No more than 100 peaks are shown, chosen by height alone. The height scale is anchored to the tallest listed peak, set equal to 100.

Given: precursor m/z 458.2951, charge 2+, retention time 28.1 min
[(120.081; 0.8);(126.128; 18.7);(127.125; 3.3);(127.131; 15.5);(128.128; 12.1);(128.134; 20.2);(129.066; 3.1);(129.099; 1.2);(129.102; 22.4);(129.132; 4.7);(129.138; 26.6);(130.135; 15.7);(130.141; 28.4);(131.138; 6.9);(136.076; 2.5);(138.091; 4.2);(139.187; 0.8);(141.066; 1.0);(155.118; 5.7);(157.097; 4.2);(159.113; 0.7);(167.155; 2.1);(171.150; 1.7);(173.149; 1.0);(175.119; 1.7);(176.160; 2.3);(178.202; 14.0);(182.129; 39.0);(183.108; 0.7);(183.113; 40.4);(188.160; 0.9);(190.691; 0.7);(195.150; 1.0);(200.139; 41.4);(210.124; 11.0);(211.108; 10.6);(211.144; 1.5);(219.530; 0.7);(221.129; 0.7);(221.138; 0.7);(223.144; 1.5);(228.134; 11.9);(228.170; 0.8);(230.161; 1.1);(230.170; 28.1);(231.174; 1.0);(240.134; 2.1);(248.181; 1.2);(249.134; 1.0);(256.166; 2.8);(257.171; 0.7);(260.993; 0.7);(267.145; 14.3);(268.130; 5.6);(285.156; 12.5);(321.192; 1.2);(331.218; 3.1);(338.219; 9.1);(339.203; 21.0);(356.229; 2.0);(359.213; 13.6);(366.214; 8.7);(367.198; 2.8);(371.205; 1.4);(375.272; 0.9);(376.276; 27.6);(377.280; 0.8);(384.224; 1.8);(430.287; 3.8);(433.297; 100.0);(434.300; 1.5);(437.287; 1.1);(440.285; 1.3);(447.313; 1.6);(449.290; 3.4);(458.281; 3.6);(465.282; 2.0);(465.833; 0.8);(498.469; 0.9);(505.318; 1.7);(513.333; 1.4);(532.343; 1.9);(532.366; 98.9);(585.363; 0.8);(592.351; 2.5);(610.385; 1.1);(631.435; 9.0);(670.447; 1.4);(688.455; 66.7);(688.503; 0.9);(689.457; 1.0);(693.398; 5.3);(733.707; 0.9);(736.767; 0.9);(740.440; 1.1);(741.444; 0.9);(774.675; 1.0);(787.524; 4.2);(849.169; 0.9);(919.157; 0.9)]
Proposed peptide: QVGVVGK[TMT6plex]
Probability: 0.99
Lower-ranked matches: n/a
PTMs: a TMT 6/10/11-plex tag on K7; Calculated monoisotopic mass: 914.5752 Da; Bonds covered: 6 of 6; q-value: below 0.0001; From protein: Cytoplasmic aconitate hydratase (Aco1, P28271); Residues: 270-276; Observed mass: 914.576 Da; Order not shown by the fragments: none
Marked peaks:
ion	m/z
y1	376.276
y2	433.297
y3	532.366
y4	631.435
y5	688.455
y6	787.524
b2	228.134
b3	285.156
b4	384.224
b2-H2O	210.124
b2-NH3	211.108
b3-H2O	267.145
b3-NH3	268.130
b4-H2O	366.214
b4-NH3	367.198
b5-H2O	465.282
a2	200.139
a4	356.229
precursor-H2O++	449.290
internal-VG-CO	129.102
internal-VG	157.097
internal-VGV	256.166
whole tag	230.170
reporter	126.128
reporter	127.125
reporter	127.131
reporter	128.128
reporter	128.134
reporter	129.132
reporter	129.138
reporter	130.135
reporter	130.141
reporter	131.138
whole tag isotope	231.174
internal-VGV isotope	257.171
y1 isotope	377.280
y2 isotope	434.300
y5 isotope	689.457

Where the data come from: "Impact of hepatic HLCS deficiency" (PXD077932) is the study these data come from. This sample is of Mus musculus origin. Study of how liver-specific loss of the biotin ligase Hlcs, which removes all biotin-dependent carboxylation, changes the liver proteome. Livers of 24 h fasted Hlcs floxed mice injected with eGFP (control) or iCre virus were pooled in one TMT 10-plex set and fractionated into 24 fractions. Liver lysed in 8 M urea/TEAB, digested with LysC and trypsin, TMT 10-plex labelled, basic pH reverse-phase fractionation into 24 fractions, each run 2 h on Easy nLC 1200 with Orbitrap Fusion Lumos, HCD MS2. Experimental condition: run type: fraction series; material: liver; genotype: Hlcs floxed; time: 24 h fasted; tmt mix: eGFP-injected control and iCre-injected Hlcs liver knockout; fraction: 20. The sample was digested using trypsin. Peptides were fragmented with HCD and the spectra were recorded on Orbitrap Fusion Lumos.